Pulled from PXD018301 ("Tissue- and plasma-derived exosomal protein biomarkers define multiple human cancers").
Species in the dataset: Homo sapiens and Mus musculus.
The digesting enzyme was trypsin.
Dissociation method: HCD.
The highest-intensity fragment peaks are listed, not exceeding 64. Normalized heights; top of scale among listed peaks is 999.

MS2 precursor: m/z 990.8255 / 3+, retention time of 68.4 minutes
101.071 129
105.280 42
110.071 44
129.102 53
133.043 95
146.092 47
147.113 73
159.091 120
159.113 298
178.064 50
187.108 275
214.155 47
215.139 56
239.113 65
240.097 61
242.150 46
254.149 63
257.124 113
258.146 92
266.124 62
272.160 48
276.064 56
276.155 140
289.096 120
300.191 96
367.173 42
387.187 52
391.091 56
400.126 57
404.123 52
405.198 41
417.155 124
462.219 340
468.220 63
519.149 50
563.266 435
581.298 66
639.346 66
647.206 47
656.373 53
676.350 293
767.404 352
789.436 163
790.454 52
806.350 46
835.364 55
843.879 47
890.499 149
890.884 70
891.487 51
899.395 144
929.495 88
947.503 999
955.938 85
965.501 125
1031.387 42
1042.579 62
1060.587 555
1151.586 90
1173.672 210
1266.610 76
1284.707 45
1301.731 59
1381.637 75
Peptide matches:
#1 SVLTTHQPTWDDC(cam)QQLLGTLLTGEEK: 99%
Mods: carbamidomethylation on C13; Error: +3.6 ppm; Bond coverage: 19 of 25; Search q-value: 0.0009; Measured neutral mass: 2969.455 Da; Peptide ends: one end was not made by the enzyme; Residues whose order the peaks leave open: S1-V2, T4-H6, P8-T9, C13-Q14, G18-T19
Peaks accounted for:
101.071 129 imm Q
105.280 42 ?
110.071 44 imm H
129.102 53 y_1-H2O
133.043 95 imm C(cam)
146.092 47 ?
147.113 73 y_1
159.091 120 imm W
159.113 298 a_2
178.064 50 ?
187.108 275 b_2
214.155 47 internal QL-CO
215.139 56 internal LT
239.113 65 internal TH
240.097 61 ?
242.150 46 internal QL
254.149 63 internal LGT-H2O
257.124 113 internal QQ
258.146 92 y_2-H2O
266.124 62 internal HQ
272.160 48 internal LGT
276.064 56 internal DC(cam)
276.155 140 y_2
289.096 120 internal C(cam)Q
300.191 96 b_3
367.173 42 internal THQ
387.187 52 y_3-H2O
391.091 56 internal DDC(cam)
400.126 57 ?
404.123 52 internal DC(cam)Q
405.198 41 y_3
417.155 124 internal C(cam)QQ
462.219 340 y_4
468.220 63 internal TTHQ
519.149 50 internal DDC(cam)Q
563.266 435 y_5
581.298 66 ?
639.346 66 b_6
647.206 47 ?
656.373 53 ?
676.350 293 y_6
767.404 352 b_7
789.436 163 y_7
790.454 52 ?
806.350 46 ?
835.364 55 b_14++
843.879 47 ?
890.499 149 ?
890.884 70 b_15-NH3++
891.487 51 ?
899.395 144 b_15++
929.495 88 y_9-H2O
947.503 999 y_9
955.938 85 b_16++
965.501 125 b_9
1031.387 42 ?
1042.579 62 y_10-H2O
1060.587 555 y_10
1151.586 90 b_10
1173.672 210 y_11
1266.610 76 b_11
1284.707 45 y_12-NH3
1301.731 59 y_12
1381.637 75 b_12